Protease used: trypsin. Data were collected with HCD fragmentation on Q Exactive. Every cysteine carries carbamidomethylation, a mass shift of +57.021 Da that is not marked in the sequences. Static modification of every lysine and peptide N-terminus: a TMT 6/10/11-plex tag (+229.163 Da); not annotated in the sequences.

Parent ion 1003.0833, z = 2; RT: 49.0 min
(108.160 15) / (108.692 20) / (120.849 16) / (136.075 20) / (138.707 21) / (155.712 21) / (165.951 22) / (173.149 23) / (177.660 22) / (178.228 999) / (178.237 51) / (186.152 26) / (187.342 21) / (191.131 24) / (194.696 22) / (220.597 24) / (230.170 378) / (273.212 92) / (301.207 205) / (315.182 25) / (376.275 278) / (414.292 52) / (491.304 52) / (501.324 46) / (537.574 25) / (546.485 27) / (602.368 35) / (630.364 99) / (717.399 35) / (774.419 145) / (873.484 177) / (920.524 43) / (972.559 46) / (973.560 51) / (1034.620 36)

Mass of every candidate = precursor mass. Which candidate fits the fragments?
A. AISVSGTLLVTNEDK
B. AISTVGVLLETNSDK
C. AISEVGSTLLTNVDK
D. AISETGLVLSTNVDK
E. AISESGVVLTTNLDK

(E)

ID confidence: 99%
Fragment annotation: 230.170: tag ion; 273.212: a1; 301.207: b1; 376.275: y1; 414.292: b2; 491.304: y2; 501.324: b3; 602.368: a4; 630.364: b4; 717.399: b5; 774.419: b6; 873.484: b7; 920.524: y6; 972.559: b8; 973.560: b8+i